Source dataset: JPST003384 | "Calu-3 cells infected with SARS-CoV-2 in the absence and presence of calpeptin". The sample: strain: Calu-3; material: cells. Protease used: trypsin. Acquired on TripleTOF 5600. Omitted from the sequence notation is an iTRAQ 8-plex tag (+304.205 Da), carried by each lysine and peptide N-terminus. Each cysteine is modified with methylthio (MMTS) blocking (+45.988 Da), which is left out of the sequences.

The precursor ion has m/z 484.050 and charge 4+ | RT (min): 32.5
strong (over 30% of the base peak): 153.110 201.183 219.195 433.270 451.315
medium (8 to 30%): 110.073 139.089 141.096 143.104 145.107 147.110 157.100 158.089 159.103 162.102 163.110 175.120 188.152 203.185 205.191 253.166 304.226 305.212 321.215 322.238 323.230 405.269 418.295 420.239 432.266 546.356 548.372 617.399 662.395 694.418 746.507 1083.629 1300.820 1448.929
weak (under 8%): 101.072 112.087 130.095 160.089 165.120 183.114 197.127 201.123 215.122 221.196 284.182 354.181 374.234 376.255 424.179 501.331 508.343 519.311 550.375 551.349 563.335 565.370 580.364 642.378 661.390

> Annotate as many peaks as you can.
101.072 = Imm-Q, 112.087 = Imm-R-NH3, 305.212 = tag ion, 405.269 = a1, 433.270 = b1, 451.315 = y1, 508.343 = y6++, 546.356 = b2, 565.370 = y7++, 694.418 = y10++, 746.507 = y4

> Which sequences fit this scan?
QLSGNNIRPVVK, confident

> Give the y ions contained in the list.
y1, y4, y6, y7 and y10.

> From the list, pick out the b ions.
b1 and b2.

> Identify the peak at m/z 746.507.
The ion y4 gives the peak at m/z 746.507; it corresponds to the last 4 residues (PVVK), charge 1+.